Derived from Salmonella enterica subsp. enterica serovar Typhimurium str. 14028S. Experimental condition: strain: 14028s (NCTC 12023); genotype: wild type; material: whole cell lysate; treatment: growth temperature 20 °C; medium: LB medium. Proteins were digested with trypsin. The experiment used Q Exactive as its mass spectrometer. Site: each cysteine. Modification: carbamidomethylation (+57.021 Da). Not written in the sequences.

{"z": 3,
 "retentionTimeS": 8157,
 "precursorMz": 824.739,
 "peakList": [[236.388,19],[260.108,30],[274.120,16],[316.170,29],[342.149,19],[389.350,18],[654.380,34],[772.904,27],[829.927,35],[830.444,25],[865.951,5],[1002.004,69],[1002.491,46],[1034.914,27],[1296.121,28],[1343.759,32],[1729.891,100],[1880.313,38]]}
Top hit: (-17.03)-QVMQSWADAEWFLSRPPLAEK, probable, 90%
Formula: C114H166N28O32S
Bond coverage: 6 of 20
Annotated peaks: y15 (1729.891) | y17²⁺ (1002.004) | y14²⁺ (829.927) | y6 (654.380) | y11 (1343.759) | int(MQ) (260.108) | b3 (342.149) | int(SW) (274.120)